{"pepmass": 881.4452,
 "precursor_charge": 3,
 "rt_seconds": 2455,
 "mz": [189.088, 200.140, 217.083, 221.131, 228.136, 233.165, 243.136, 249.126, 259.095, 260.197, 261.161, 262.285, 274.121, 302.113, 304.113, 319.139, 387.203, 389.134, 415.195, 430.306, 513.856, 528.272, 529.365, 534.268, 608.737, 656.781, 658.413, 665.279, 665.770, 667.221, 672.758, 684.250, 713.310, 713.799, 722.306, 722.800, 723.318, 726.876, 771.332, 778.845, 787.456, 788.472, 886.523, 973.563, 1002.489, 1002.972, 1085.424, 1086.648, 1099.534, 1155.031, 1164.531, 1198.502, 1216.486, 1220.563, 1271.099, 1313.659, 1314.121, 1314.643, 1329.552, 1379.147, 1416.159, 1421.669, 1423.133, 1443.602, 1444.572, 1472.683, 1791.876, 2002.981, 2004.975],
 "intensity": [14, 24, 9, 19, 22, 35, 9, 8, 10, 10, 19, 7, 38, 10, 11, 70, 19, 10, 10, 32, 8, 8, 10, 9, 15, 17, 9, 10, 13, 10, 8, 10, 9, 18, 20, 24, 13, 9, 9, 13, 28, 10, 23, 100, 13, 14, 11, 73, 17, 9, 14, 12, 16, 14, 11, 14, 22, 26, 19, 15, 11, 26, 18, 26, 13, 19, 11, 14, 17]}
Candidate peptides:
  MPC[+57.0215]YDKYEEINILSVEEVGLLK, 0.99
Formula: C118H188N26O38S2; Calculated monoisotopic mass: 2641.3019 Da; Intensity explained: 36%; Cleavages seen: 13 of 21; Precursor neutral mass: 2641.314 Da
Peak identities:
  260.197 y2
  389.134 b3
  430.306 y4
  529.365 y5
  608.737 b9 2+
  658.413 y6
  665.279 b10 2+
  667.221 b5
  713.799 b11-NH3 2+
  722.306 b11 2+
  778.845 b12 2+
  787.456 y7
  886.523 y8
  973.563 y9
  1086.648 y10
  1216.486 b9
  1329.552 b10
  1443.602 b11

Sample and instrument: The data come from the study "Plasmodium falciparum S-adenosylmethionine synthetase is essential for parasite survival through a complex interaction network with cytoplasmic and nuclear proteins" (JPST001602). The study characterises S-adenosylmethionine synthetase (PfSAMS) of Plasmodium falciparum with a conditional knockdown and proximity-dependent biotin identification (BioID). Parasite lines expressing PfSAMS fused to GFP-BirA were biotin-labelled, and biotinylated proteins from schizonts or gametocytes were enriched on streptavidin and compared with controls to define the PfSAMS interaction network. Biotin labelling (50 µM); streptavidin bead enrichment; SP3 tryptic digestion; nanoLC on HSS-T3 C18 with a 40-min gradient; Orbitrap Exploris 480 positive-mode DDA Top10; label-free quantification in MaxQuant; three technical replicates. Sample conditions: organism: Plasmodium falciparum; strain: NF54; extract: streptavidin pull-down of biotinylated proteins; method: nanoLC-MS/MS Orbitrap Exploris 480 DDA positive mode. Protease for the digest: trypsin. Acquired with HCD fragmentation.